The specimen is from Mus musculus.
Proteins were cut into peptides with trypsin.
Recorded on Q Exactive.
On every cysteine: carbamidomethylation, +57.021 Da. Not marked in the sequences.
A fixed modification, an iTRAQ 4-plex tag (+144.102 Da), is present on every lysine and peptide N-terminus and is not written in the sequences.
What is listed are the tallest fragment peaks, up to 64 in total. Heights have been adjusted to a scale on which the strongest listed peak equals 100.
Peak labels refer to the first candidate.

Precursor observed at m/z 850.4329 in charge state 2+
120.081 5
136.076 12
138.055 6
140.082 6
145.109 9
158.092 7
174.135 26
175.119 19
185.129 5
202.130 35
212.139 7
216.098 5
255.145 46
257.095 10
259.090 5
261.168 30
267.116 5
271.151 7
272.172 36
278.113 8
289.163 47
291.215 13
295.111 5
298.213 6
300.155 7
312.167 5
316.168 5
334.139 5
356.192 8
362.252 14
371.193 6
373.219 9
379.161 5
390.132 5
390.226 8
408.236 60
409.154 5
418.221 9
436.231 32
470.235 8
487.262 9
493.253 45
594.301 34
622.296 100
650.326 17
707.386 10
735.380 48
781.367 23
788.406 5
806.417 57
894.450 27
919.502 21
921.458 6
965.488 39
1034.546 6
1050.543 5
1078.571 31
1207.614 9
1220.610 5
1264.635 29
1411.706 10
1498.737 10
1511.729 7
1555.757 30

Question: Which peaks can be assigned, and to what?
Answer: immonium F = 120.081; immonium Y = 136.076; intact tag = 145.109; y1-17 = 158.092; a1 = 174.135; y1 = 175.119; internal LA = 185.129; b1 = 202.130; internal NT = 216.098; y2-17 = 255.145; a2 = 261.168; internal MY-28 = 267.116; b2-18 = 271.151; y2 = 272.172; internal YN = 278.113; b2 = 289.163; internal MY = 295.111; internal LAL = 298.213; internal GEL = 300.155; internal ALM = 316.168; internal FGE = 334.139; y3-17 = 356.192; internal GELA = 371.193; y3 = 373.219; internal YNT = 379.161; a3 = 408.236; internal MYN = 409.154; b3-18 = 418.221; b3 = 436.231; y4-17 = 470.235; y4 = 487.262; b4 = 493.253; a5 = 594.301; b5 = 622.296; y5 = 650.326; a6 = 707.386; b6 = 735.380; y6 = 781.367; b7-18 = 788.406; b7 = 806.417; y7 = 894.450; b8 = 919.502; y8 = 965.488; b9 = 1050.543; y9 = 1078.571; y10 = 1207.614; y11 = 1264.635; y12 = 1411.706; y13 = 1498.737

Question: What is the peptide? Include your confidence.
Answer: GSFGELALMYNTPR, 99%